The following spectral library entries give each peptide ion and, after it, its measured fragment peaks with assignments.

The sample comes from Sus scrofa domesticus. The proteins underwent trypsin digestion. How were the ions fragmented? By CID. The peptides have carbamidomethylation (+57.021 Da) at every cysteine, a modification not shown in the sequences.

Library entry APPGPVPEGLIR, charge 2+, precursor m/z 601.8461
60.049: 9
70.064: 100 Imm-P
86.096: 29 Imm-L/I
110.070: 9
129.101: 12
141.101: 59 a2
169.095: 45 b2
175.116: 9 y1
187.140: 10
215.133: 8
228.172: 9
229.151: 8
266.146: 7 b3
323.171: 17 b4
323.205: 7
342.703: 8 y6 2+
351.205: 6
359.239: 6
388.703: 7
395.730: 7
414.184: 6
458.303: 10 y4
478.698: 7
499.244: 6
517.796: 13 y10 2+
518.310: 16
518.967: 6
521.622: 7
547.233: 8
566.329: 72 y11 2+
592.860: 10
596.289: 8
596.966: 6
603.620: 10
604.816: 12
605.335: 15
658.477: 8
684.405: 13 y6
709.033: 9
744.297: 7
880.513: 8 y8
888.457: 8
922.012: 56
937.530: 6 y9
939.667: 6
957.758: 9
1034.603: 62 y10
1100.838: 8
1126.780: 9
1151.311: 10
1155.449: 7
1159.277: 6
1170.205: 6
1172.382: 10
1179.137: 7
1183.483: 7
1201.243: 8
1204.711: 9
1210.495: 8
1213.872: 7
1224.904: 7
1229.198: 6
1248.911: 7
1387.580: 7
Estimated probability: 99%

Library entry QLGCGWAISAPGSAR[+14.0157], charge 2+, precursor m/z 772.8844
75.055: 8
84.043: 11 Imm-Q-NH3
86.095: 11 Imm-L/I
101.069: 11
129.063: 11
130.061: 5
133.041: 10
134.043: 7
141.064: 7
157.130: 5
159.090: 6 Imm-W
189.135: 8 y1
196.142: 10
197.126: 14
214.155: 29 a2
224.138: 6 b2-H2O
225.125: 6 b2-NH3
242.150: 11 b2
244.141: 5
260.172: 7 y2
282.141: 5 b3-NH3
299.172: 20 b3
345.666: 5
351.168: 14
404.129: 5
404.227: 8 y4
408.188: 16
442.185: 5
459.200: 7 b4
484.247: 7 y5-NH3
499.194: 12 b5-NH3
500.204: 5
501.278: 80 y5
504.286: 5
516.224: 6 b5
532.194: 5
557.796: 5
572.315: 40 y6
657.278: 13
658.290: 8
659.346: 100 y7
674.294: 5
685.274: 27 b6-NH3
702.298: 9 b6
704.348: 6
737.388: 6
756.314: 22 b7-NH3
763.881: 60 parent-H2O 2+
764.381: 64 parent-NH3 2+
774.876: 5
776.720: 5
843.465: 52 y9
858.417: 5
869.409: 8 b8-NH3
886.417: 13 b8
896.926: 5
922.956: 9
934.445: 5
1011.206: 5
1029.535: 13 y10
1086.574: 12 y11
1087.570: 15 y11 iso1
1303.618: 16 y13
1305.634: 6
Estimated probability: 90%